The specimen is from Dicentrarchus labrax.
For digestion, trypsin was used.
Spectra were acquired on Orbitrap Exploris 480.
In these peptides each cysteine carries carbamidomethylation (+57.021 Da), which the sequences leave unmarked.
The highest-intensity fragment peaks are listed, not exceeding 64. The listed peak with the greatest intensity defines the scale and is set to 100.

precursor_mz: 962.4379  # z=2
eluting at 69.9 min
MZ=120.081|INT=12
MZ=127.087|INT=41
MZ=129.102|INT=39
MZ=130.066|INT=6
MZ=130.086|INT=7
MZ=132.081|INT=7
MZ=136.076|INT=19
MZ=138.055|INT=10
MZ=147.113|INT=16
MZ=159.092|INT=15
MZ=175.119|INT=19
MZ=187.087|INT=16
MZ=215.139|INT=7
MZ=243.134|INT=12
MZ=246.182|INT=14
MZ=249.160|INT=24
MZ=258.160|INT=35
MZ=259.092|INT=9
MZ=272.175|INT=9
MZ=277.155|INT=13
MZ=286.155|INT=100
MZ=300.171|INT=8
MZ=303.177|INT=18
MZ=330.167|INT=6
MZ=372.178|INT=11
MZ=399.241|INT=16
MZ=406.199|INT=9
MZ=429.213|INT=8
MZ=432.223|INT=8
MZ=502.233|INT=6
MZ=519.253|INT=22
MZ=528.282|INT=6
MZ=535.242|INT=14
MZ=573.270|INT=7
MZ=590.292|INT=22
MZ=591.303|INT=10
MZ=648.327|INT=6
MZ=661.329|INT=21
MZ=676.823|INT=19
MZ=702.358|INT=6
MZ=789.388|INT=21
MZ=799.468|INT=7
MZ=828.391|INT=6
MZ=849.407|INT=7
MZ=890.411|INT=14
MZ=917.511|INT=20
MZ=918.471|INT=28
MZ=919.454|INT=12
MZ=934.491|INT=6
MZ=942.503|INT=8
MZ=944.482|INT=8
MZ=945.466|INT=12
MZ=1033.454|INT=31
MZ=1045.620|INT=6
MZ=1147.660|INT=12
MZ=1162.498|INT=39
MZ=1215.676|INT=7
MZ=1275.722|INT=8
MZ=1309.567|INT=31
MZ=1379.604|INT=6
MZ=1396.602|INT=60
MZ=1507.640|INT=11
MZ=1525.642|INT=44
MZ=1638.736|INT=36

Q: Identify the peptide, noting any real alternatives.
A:
1. VWLESFEDEQAASEQR (confidence 0.99)

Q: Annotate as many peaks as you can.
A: 120.08 = Imm-F, 159.09 = Imm-W, 175.12 = y1+, 215.14 = int(LE-CO), 243.13 = int(LE), 258.16 = a2+, 272.18 = int(WL-CO), 286.16 = b2+, 300.17 = int(WL), 303.18 = y2+, 330.17 = int(LES), 399.24 = b3+, 429.21 = int(WLE), 432.22 = y3+, 519.25 = y4+, 528.28 = b4+, 573.27 = y5-NH3+, 590.29 = y5+, 661.33 = y6+, 789.39 = y7+, 1033.45 = y9+, 1162.50 = y10+, 1309.57 = y11+, 1396.60 = y12+, 1507.64 = y13-H2O+, 1525.64 = y13+, 1638.74 = y14+

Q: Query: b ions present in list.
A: b2, b3 and b4.

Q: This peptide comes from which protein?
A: Complement C1q A chain (LOC127371330, A0A8C4GNB7), residues 223 to 238.

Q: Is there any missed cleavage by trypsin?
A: None were missed.

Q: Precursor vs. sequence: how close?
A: The error is -1.8 ppm relative to the theoretical m/z of 962.4396.